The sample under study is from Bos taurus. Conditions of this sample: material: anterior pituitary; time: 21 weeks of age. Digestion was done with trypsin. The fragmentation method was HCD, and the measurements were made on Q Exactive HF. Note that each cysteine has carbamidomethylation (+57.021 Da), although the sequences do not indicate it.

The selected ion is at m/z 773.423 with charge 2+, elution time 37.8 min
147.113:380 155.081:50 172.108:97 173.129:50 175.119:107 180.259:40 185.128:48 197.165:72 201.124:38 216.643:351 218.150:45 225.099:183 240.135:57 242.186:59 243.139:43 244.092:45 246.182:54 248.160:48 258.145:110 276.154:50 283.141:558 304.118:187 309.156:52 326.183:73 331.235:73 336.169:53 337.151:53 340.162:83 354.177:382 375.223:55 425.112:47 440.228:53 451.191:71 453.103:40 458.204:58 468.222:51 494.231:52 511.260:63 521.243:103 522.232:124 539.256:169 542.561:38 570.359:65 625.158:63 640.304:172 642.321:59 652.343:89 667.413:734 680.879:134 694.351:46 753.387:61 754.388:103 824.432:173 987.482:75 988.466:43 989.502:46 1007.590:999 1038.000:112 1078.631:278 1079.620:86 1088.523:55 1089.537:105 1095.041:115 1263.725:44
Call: GGAPGQAPGSVPGPGLVK - 99%
Cleavages seen: 9 of 17
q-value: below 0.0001
From protein: Dynactin subunit 1 (DCTN1, A0A3Q1LJA4)
Protein positions: 1104-1121
Labelled peaks:
m/z 147.113: y1
m/z 246.182: y2
m/z 570.359: y6
m/z 667.413: y7
m/z 1007.590: y11
m/z 1078.631: y12
m/z 1263.725: y14
m/z 680.879: y15^2+
m/z 283.141: b4
m/z 340.162: b5
m/z 468.222: b6
m/z 539.256: b7
m/z 451.191: b6-NH3
m/z 521.243: b7-H2O
m/z 522.232: b7-NH3
m/z 440.228: a6
m/z 511.260: a7
m/z 155.081: internal-PG
m/z 309.156: internal-PGPG
m/z 354.177: internal-APGQ